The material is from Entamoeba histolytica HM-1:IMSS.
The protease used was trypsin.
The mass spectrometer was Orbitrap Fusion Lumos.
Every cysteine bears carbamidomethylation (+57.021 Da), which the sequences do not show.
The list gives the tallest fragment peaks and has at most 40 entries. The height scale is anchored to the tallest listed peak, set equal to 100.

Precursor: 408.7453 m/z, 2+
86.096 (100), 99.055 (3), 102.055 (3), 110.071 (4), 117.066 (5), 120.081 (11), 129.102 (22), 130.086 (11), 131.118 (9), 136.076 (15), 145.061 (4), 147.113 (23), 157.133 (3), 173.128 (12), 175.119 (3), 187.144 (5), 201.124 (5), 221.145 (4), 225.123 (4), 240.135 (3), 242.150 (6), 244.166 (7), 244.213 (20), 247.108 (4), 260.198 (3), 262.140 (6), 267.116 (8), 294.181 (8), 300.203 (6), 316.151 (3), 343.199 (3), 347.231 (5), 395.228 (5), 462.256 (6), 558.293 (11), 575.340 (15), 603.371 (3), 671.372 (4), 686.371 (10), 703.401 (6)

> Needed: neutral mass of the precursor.
Multiplying (m/z − 1.00728) by 2 gives a neutral mass of 815.476 Da.

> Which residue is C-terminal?
Lysine, K.

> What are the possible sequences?
1. LQIDSLK (prob. 99%)

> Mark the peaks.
{"immonium L/I": 86.096, "y1-H2O": 129.102, "y1-NH3": 130.086, "y1": 147.113, "int(SL-CO)": 173.128, "int(SL)": 201.124, "b2-NH3": 225.123, "b2": 242.150, "y2": 260.198, "int(IDS)": 316.151, "y6-H2O²⁺": 343.199, "y3": 347.231, "y4": 462.256, "y5": 575.340, "y6-NH3": 686.371, "y6": 703.401}